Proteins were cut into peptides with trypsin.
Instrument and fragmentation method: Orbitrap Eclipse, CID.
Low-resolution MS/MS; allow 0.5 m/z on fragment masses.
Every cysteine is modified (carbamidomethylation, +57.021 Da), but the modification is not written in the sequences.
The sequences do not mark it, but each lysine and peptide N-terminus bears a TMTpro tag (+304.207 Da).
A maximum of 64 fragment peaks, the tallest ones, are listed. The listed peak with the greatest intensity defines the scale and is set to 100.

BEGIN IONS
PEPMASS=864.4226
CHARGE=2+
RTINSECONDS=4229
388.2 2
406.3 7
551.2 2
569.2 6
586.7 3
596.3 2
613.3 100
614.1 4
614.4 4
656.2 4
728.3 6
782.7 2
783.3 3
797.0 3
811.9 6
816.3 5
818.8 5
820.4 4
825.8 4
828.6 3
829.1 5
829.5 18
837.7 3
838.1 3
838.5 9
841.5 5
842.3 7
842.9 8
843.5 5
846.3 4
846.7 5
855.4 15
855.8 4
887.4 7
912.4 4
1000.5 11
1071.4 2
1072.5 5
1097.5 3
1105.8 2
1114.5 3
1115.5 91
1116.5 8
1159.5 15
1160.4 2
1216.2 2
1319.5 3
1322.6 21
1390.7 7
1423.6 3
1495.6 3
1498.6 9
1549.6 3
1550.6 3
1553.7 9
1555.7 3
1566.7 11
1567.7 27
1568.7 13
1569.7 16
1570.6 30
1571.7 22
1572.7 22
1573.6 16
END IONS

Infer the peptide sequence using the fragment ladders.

The precursor m/z of 864.4226 at charge 2+ translates to a neutral mass of 1726.831 Da.

y series, C-terminal end first, starting from the mass of water plus a proton (19.018):
y? 613.3: +594.3 = residues not identified by this step
y? 728.3: +115.0 = D
y? 841.5: +113.2 = L/I
y? 912.4: +70.9 = A
y? 1072.5: +160.1 = C(+57.02)
y? 1159.5: +87.0 = S
y? 1322.6: +163.1 = Y
MH+ exceeds the last y ion by 405.2, corresponding to T with the terminal +304.21

Start at 1.007 (a proton) and follow the b series from the N-terminus:
b1 406.3: +405.3 = T with the terminal +304.21
b2 569.2: +162.9 = Y
b3 656.2: +87.0 = S
b4 816.3: +160.1 = C(+57.02)
b5 887.4: +71.1 = A
b6 1000.5: +113.1 = L/I
b7 1115.5: +115.0 = D
b9 1319.5: +204.0 = tentatively F + G, or G + M(+15.99), order unknown
b10 1390.7: +71.2 = A
b11 1553.7: +163.0 = Y
From the end of the b ladder to the whole peptide (MH+, less water): 156.1 = R

The steps fix TYSCALD<gap 204.0>AYR, where a mass stands for residues that they leave open. L stands for leucine or isoleucine, which have the same mass.

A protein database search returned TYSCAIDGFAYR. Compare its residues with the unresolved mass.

The gap of 204.0 is GF, calculated 204.090.
The peptide's calculated mass is 1726.831 Da.

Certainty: 99%
Matched peaks:
613.3: y5
1115.5: b7
1322.6: y11
855.4: p-H2O²⁺
1159.5: y10
1000.5: b6
1553.7: b11
1116.5: b7 13C
406.3: b1
1390.7: b10
887.4: b5
728.3: y6
569.2: b2
1072.5: y9
841.5: y7
816.3: b4
656.2: b3
912.4: y8
1319.5: b9
1097.5: b7-H2O
596.3: y5-NH3
1160.4: y10 13C